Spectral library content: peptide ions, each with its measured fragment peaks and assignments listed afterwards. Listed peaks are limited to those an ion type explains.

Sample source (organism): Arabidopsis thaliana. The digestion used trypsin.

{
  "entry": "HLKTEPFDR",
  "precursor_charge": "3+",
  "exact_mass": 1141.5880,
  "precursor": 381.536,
  "mz_array": [86.097,534.266,175.119,110.071,267.637,437.214,84.081,251.150,120.081,102.055,84.045,290.145,223.155,231.645,305.171,112.087,375.532,645.292,379.242],
  "intensity_array": [999,593,429,412,286,251,233,232,214,137,106,104,100,63,52,47,44,43,41],
  "label": ["imm. L/I","y4","y1","imm. H","y4²⁺","y3","imm. K-NH3","b2","imm. F","imm. E","imm. E-H2O","y2","a2","b4-H2O²⁺","b5²⁺","imm. R-NH3","prec-H2O³⁺","y5-H2O","b3"]
}
How sure: 0.99

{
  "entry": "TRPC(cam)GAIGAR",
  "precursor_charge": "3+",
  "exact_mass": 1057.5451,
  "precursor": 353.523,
  "mz_array": [86.097,303.177,416.260,175.119,643.299,572.261,615.304,241.128,286.150,74.061,158.093,258.157,208.634,544.327,101.071,322.153,112.086,129.066],
  "intensity_array": [999,571,375,281,268,258,142,136,84,82,81,73,71,51,44,38,37,36],
  "label": ["imm. L/I","y3","y4","y1","b6","b5","a6","b2-NH3","y3-NH3","a1","y1-NH3","b2","y4²⁺","y6","internal GA-CO","b6²⁺","imm. R-NH3","internal GA"]
}
How sure: 0.99